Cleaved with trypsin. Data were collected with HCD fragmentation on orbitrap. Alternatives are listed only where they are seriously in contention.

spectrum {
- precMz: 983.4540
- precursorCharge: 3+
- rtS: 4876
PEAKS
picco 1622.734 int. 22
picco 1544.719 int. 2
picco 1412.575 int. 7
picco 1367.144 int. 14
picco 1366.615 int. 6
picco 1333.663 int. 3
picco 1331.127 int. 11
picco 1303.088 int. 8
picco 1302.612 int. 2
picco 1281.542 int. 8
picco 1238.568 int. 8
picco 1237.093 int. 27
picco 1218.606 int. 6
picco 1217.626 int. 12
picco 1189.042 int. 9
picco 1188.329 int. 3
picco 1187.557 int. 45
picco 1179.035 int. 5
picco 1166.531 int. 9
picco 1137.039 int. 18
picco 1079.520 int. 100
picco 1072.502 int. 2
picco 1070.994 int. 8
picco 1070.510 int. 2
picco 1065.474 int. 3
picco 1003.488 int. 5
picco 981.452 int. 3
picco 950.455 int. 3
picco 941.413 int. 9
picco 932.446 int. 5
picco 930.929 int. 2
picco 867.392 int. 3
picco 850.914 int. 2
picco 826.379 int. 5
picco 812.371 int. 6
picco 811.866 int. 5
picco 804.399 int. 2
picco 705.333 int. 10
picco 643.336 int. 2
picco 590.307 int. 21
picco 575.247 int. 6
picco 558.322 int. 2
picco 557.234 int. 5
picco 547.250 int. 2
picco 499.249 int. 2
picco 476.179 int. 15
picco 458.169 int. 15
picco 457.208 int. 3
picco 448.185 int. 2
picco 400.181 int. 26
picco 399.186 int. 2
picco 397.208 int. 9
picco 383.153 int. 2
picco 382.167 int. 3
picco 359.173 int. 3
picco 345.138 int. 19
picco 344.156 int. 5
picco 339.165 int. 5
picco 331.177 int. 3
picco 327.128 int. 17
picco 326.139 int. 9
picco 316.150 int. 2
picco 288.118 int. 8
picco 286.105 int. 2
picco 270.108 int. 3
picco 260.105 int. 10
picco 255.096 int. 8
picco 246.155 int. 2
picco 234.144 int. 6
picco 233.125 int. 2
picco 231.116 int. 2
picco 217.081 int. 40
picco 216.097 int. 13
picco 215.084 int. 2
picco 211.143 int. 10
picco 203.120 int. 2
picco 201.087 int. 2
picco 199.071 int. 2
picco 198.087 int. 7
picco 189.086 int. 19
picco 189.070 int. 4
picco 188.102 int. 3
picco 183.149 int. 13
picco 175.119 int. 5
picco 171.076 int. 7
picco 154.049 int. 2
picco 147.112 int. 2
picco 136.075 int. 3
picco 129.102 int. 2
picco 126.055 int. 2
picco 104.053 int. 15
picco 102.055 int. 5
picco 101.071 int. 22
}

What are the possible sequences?
SEAGMVTDPVTC[Carbamidomethyl]RPDN[Deamidated]TLAQVDALC[Carbamidomethyl]AR
Match probability: 0.95
Alternative assignments: none

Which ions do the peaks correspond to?
immonium Q	101.071
immonium E	102.055
immonium M	104.053
y1	175.119
internal-GM	189.070
a2	189.086
b2-H2O	199.071
internal-EA	201.087
internal-MV-CO	203.120
b2	217.081
internal-MV	231.116
y2	246.155
internal-AGM	260.105
b3-H2O	270.108
b3	288.118
internal-VTD	316.150
b4-H2O	327.128
b4	345.138
internal-AGMV	359.173
a5	448.185
b5-H2O	458.169
b5	476.179
a6	547.250
b6-H2O	557.234
b6	575.247
y5	590.307
y6	705.333
y7	804.399
y15^2	850.914
y16^2	930.929
y17^2	981.452
y9	1003.488
y19-H2O^2	1070.510
y19-NH3^2	1070.994
y19^2	1079.520
y20^2	1137.039
y21-NH3^2	1179.035
y21^2	1187.557
y11	1217.626
y22^2	1237.093
y23^2	1302.612
y24^2	1331.127
y14	1544.719